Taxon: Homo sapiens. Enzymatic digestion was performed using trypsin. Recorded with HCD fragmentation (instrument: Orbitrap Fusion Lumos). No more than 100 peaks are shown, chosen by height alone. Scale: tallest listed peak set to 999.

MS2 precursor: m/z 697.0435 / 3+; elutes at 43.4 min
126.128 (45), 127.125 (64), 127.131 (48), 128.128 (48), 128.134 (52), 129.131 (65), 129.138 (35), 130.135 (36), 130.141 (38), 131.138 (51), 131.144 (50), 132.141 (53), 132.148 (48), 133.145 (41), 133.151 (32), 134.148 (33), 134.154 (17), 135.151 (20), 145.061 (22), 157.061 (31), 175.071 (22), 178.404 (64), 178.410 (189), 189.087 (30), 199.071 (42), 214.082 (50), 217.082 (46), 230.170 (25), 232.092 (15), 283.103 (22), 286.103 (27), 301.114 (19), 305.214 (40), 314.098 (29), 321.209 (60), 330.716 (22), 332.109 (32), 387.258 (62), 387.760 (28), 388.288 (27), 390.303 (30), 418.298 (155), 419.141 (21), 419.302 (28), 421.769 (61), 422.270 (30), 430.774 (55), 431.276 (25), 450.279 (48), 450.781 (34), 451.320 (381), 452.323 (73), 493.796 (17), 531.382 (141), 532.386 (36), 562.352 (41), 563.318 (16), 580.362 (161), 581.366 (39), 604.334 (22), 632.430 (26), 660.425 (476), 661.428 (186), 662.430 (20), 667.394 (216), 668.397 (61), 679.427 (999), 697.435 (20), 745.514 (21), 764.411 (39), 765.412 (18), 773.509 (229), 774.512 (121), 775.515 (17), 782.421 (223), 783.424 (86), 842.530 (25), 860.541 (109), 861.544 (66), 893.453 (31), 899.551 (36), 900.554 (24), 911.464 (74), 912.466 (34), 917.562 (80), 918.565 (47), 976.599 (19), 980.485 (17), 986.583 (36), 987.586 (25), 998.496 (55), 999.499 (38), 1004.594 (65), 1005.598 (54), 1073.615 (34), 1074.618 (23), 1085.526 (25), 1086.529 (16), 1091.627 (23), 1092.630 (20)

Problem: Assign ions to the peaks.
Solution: [(126.128, "reporter ion"), (127.125, "reporter ion"), (127.131, "reporter ion"), (128.128, "reporter ion"), (128.134, "reporter ion"), (129.131, "reporter ion"), (129.138, "reporter ion"), (130.135, "reporter ion"), (130.141, "reporter ion"), (131.138, "reporter ion"), (131.144, "reporter ion"), (132.141, "reporter ion"), (132.148, "reporter ion"), (133.145, "reporter ion"), (133.151, "reporter ion"), (134.148, "reporter ion"), (134.154, "reporter ion"), (135.151, "reporter ion"), (145.061, "internal SG"), (157.061, "internal SS-H2O"), (175.071, "internal SS"), (189.087, "internal SE-CO"), (199.071, "internal SE-H2O"), (214.082, "internal SGS-H2O"), (217.082, "internal SE"), (232.092, "internal SGS"), (305.214, "tag ion"), (314.098, "internal SED-H2O"), (332.109, "internal SED"), (390.303, "a1"), (418.298, "b1"), (419.141, "internal SSED"), (419.302, "b1 isotope"), (451.320, "y1"), (452.323, "y1 isotope"), (531.382, "b2"), (532.386, "b2 isotope"), (562.352, "y2-H2O"), (580.362, "y2"), (581.366, "y2 isotope"), (632.430, "a3"), (660.425, "b3"), (661.428, "b3 isotope"), (662.430, "b3 2nd isotope"), (667.394, "y3"), (668.397, "y3 isotope"), (745.514, "a4"), (764.411, "y4-H2O"), (765.412, "y4-H2O isotope"), (773.509, "b4"), (774.512, "b4 isotope"), (775.515, "b4 2nd isotope"), (782.421, "y4"), (783.424, "y4 isotope"), (842.530, "b5-H2O"), (860.541, "b5"), (861.544, "b5 isotope"), (893.453, "y5-H2O"), (899.551, "b6-H2O"), (900.554, "b6-H2O isotope"), (911.464, "y5"), (912.466, "y5 isotope"), (917.562, "b6"), (918.565, "b6 isotope"), (976.599, "a7"), (980.485, "y6-H2O"), (986.583, "b7-H2O"), (987.586, "b7-H2O isotope"), (998.496, "y6"), (999.499, "y6 isotope"), (1004.594, "b7"), (1005.598, "b7 isotope"), (1073.615, "b8-H2O"), (1074.618, "b8-H2O isotope"), (1085.526, "y7"), (1086.529, "y7 isotope"), (1091.627, "b8"), (1092.630, "b8 isotope")]

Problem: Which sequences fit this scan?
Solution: [TMTpro]-ILELSGSSSEDSEK[TMTpro]
ID confidence: confident, 99%